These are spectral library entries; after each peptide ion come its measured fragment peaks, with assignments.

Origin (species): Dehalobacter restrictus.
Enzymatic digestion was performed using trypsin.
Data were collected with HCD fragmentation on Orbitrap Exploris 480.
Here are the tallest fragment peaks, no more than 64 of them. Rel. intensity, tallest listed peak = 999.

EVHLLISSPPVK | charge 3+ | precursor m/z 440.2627
```text
110.07   180 H immonium
120.08   62
126.06   46
129.07   66
129.10   127 y1-H2O
130.09   104 y1-NH3
143.12   60
147.08   156 internal SS-CO
147.11   289 y1
157.10   136 internal SP-CO
169.13   151 internal PV-CO
173.13   51
175.07   118 internal SS
175.12   48
183.11   68
185.09   101 internal SP
195.11   61 internal PP
197.13   110 internal PV
199.18   134 internal LL-CO
201.12   68 a2
215.14   102
220.65   317 y4²⁺
227.18   53 internal LL
246.18   102 y2
251.15   159 internal HL
273.67   243
282.68   132
294.18   201 internal PPV
312.19   287
320.17   56
330.22   133
343.23   708 y3
346.22   62
348.17   527 b3-H2O
350.22   52 internal VHL
364.23   67 internal HLL
366.18   836 b3
387.73   57 b7-H2O²⁺
422.28   157 y4-H2O
433.26   240
447.76   55
451.27   138 a4
452.15   70
461.25   986 b4-H2O
479.26   999 b4
485.22   61
491.29   51
509.31   54 y5-H2O
527.32   386 y5
534.30   51
546.34   130
561.30   159
564.35   100 a5
574.33   623 b5-H2O
578.33   67
592.34   780 b5
596.34   80 y6-H2O
598.30   54
614.35   938 y6
687.42   71 b6-H2O
705.43   102 b6
727.43   125 y7
756.44   71
774.45   66 b7-H2O
```
Match probability: 99%

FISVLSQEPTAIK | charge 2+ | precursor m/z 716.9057
```text
120.08   857 F immonium
129.10   47 y1-H2O
130.09   50 y1-NH3
136.08   131
147.11   101 y1
159.11   137 internal SV-CO
172.11   44
175.12   95
176.11   86
187.11   108 internal SV
200.10   57
201.12   61 internal IS
207.11   152
221.13   127
230.11   84
231.11   118
232.14   86
233.16   850 a2
235.11   111
249.12   73
260.20   57 y2
261.16   325 b2
270.15   59 internal PTA
282.18   59 internal ISV-H2O
300.19   79 internal ISV
330.18   336 b3-H2O
331.23   44 y3
345.22   70
348.19   175 b3
359.17   161
377.18   71
383.23   60 internal PTAI
401.26   47
429.25   126 b4-H2O
447.26   46 b4
448.22   44
458.31   64
529.34   531 y5
585.32   236
614.28   47
616.38   329
640.37   48 y6-H2O
644.32   45
658.38   111 y6
699.37   47
727.36   69
769.41   55 y7-NH3
786.44   91 y7
844.49   202
873.47   528 y8
919.41   49
931.52   244
970.53   53
986.55   444 y9
988.54   999
1018.48   44
1041.57   48
1059.58   819
1085.62   106 y10
1089.52   75
1170.61   113
1172.65   497 y11
1187.64   215
1217.58   66
```
Match probability: 99%

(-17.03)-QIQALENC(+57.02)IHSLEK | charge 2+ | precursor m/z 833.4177
```text
110.07   432 H immonium
120.08   996
129.07   130
129.10   610 y1-H2O
130.07   213
130.09   324 y1-NH3
136.08   806
143.12   255
147.11   497 y1
157.13   137
159.09   248
171.11   172
171.15   129
173.13   152
175.12   653
183.11   163
183.15   205
185.16   303
187.07   173
187.14   133
197.13   235 a2
199.11   247
199.18   369
200.14   161
201.12   299
211.14   149
213.16   314
215.14   306
225.12   137 b2
227.10   308
227.18   432
228.13   186
229.12   153
233.17   191
242.15   257
243.13   290
244.09   223
245.08   141
258.15   173 y2-H2O
261.16   155
286.14   149
353.18   999 b3
424.22   616 b4
440.21   130
476.27   219 y4
613.33   232 y5
645.41   158
689.36   135
769.46   469
843.48   177
886.44   134 y7
906.47   156
928.52   135
999.56   370
1000.49   190 y8
1019.56   145
1092.59   167
1127.62   129
1129.52   350 y9
1147.62   161
1179.63   170
1242.63   184
1276.66   152
1439.73   130
```
Match probability: 99%

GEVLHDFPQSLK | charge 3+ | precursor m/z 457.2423
```text
110.07   176 H immonium
120.08   687 F immonium
124.04   53
126.05   72
129.07   50
129.10   999 y1-H2O
130.09   59 y1-NH3
136.08   269
141.07   185
144.07   436
147.11   150 y1
159.08   212 a2
166.06   31
170.09   38
171.08   92
175.12   57
183.11   34
185.16   66
187.07   140 b2
189.09   423
193.10   102
199.07   63
205.10   49
217.08   147
221.13   53
223.16   31
226.16   75
244.17   314
251.15   65
253.09   74
270.11   63
292.17   74
318.15   40
330.67   51
347.23   48 y3
350.22   29 internal VLH
366.18   29 internal LHD
371.24   53
386.20   37
389.18   97
391.23   130
394.72   81
417.18   143
465.24   29 internal VLHD
476.25   30
486.25   257 y8²⁺
504.76   194
542.79   41 y9²⁺
545.27   44
563.28   81
572.34   134 y5
576.28   34
578.29   182
642.32   31
660.33   871
701.43   33
719.41   63 y6
765.35   78
788.43   109
834.44   112 y7
912.42   76
951.50   31
971.49   36 y8
1008.52   30
```
Match probability: 99%

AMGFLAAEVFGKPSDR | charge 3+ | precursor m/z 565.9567
```text
110.07   57
115.09   42 internal AA-CO
120.08   547 F immonium
127.09   999
129.10   156
130.09   44
136.08   170
143.08   69 internal AA
143.12   71
147.11   77
157.13   83 internal LA-CO
169.10   52
175.09   687 a2
175.12   268 y1
177.10   191 internal GF-CO
185.13   110 internal LA
186.12   57 internal GK
199.18   61
201.09   70 internal AE
201.12   90 internal EV-CO
203.08   255 b2
205.10   214 internal GF
229.12   78 internal EV
233.17   51 internal FL-CO
256.17   44 internal LAA
260.11   166 b3
261.16   63 internal FL
268.17   45
272.12   134 internal AAE
300.16   48 internal AEV
318.18   218 internal GFL
336.14   49 internal MGF
371.19   56 internal AAEV
379.18   71
385.21   62 internal LAAE
389.22   91 internal GFLA
403.23   56
403.71   70 y7²⁺
406.26   65
406.76   134
432.26   46 internal VFGK
438.27   53
453.25   79 y8²⁺
460.26   45
474.23   416 y4
517.77   55 y9²⁺
518.27   63 y9²⁺ isotope
553.29   170 y10²⁺
588.80   247 y11²⁺
602.33   89 y5
645.34   143 y12²⁺
659.35   429 y6
684.16   106
747.39   152 y14²⁺
805.45   96
806.41   633 y7
811.50   71
812.51   126
815.20   81
905.48   296 y8
962.27   57
1034.53   251 y9
1105.56   267 y10
1176.60   227 y11
```
Match probability: 99%